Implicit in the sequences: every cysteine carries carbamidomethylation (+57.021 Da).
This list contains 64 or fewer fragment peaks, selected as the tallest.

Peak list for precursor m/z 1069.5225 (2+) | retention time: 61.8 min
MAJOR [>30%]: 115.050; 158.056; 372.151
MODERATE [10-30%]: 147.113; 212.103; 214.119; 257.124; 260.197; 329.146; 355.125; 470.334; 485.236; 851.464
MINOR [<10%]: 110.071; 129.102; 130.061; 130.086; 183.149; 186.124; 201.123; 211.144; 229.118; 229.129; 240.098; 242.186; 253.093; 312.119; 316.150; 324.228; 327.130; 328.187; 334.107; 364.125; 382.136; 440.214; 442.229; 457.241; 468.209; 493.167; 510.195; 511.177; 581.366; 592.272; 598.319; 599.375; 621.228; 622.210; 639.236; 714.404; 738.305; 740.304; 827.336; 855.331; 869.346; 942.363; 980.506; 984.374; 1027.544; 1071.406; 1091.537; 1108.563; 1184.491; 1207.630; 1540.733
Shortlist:
1) [Carbamyl]-NVDLLSDMVQEHDEPILK [confident, 99%]
Monoisotopic mass: 2137.0361 Da
Share of listed intensity explained: 71%
Protein: Nucleosome assembly protein 1-like 1 (NAP1L1, P55209)
Residues: 177-194
Organism: Homo sapiens
Precursor neutral mass: 2137.030 Da
Ion assignments: 110.071 Imm-H, 129.102 y1-H2O, 130.061 a1, 130.086 y1-NH3, 147.113 y1, 158.056 b1, 183.149 PI-CO internal, 201.123 LS internal, 211.144 PI internal, 229.118 DL internal, 229.129 a2, 240.098 b2-NH3, 242.186 y2-H2O, 253.093 HD internal, 257.124 b2, 260.197 y2, 316.150 LSD internal, 324.228 PIL internal, 328.187 VDL internal, 334.107 SDM internal, 355.125 b3-NH3, 364.125 EHD-H2O internal, 372.151 b3, 382.136 EHD internal, 457.241 a4, 468.209 b4-NH3, 470.334 y4, 485.236 b4, 510.195 QEHD internal, 511.177 EHDE internal, 581.366 y5-H2O, 598.319 b5, 599.375 y5, 714.404 y6, 851.464 y7, 980.506 y8, 1091.537 y9-NH3, 1108.563 y9, 1207.630 y10, 1540.733 y13

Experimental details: The sample originates from Homo sapiens. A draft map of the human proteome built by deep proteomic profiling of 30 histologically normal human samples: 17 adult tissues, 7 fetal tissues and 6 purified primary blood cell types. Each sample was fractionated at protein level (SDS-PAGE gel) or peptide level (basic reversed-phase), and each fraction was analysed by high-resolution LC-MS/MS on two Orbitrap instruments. Recorded for this sample: clinical group: histologically normal; time: adult; material: monocytes; extract: basic reversed-phase peptide fractionation; method: basic reversed-phase fractionation, LTQ Orbitrap Velos; fraction: 02. Proteins were proteolysed with trypsin. Fragmentation | HCD.